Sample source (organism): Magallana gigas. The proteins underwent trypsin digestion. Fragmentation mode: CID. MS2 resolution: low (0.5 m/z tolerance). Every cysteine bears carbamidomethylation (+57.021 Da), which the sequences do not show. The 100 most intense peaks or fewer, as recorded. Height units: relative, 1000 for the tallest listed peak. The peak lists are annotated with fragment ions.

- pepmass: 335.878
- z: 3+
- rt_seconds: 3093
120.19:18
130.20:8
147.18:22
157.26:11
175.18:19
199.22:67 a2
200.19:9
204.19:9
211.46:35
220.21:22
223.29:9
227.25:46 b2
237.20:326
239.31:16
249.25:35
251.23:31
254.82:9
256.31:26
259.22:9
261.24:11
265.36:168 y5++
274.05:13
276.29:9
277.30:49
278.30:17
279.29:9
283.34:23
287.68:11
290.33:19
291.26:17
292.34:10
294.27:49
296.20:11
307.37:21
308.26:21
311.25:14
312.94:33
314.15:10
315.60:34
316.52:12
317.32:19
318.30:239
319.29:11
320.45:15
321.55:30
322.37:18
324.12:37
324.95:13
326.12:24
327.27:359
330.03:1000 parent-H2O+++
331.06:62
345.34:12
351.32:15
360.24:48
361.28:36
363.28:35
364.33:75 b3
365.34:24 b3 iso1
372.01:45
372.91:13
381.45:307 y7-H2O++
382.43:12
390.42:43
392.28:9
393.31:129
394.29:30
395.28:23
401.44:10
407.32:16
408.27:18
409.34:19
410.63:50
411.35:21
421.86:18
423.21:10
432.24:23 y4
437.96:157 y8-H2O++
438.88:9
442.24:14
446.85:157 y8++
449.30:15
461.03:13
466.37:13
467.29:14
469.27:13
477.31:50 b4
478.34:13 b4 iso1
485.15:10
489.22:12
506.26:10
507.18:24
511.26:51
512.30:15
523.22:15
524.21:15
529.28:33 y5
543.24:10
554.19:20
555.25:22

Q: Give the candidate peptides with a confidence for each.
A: IIHIPTGVR (confident, 99%)

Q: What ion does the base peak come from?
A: Ion: parent-H2O+++. m/z: 330.03. Corresponds to the whole peptide after loss of water.